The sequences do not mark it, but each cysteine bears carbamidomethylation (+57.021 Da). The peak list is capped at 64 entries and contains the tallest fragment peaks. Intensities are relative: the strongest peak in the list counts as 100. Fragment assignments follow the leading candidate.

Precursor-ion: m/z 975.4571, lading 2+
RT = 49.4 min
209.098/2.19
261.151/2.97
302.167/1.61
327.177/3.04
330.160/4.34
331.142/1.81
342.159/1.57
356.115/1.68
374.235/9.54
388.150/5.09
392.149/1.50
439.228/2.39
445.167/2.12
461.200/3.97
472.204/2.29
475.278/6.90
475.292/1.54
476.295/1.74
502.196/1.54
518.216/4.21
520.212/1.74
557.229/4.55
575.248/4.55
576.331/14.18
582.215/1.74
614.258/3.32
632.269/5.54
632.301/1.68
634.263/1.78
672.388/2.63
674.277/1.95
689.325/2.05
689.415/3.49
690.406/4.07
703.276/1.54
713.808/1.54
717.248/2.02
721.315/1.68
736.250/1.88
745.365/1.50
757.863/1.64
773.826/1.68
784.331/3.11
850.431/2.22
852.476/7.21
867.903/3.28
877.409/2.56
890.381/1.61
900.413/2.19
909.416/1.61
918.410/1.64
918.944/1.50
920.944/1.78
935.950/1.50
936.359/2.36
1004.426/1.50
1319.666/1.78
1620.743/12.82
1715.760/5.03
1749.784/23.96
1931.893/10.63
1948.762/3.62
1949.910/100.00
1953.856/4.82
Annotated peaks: y2 = 261.151 | y3 = 374.235 | y4 = 475.292 | y5 = 576.331 | y6 = 689.415 | y7 = 852.476 | y14^2+ = 745.365 | y15 = 1620.743 | y16 = 1749.784 | b3 = 330.160 | b4 = 461.200 | b5 = 518.216 | b6 = 575.248 | b7 = 632.269 | y6-NH3 = 672.388 | b6-H2O = 557.229 | b7-H2O = 614.258 | a3 = 302.167 | precursor = 1949.910
Ranking:
1. TVEMGGGSDTYYITTLNK (confidence 99%)
PTMs: none | Molecular formula: C84H132N20O31S | Theoretical neutral mass: 1948.9088 Da | Error: -4.7 ppm | Bonds covered: 12 of 17 | Measured neutral mass: 1948.900 Da | Stretches of unproven order: T1-V2, S8-Y11, N17-K18

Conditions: For digestion, trypsin was used.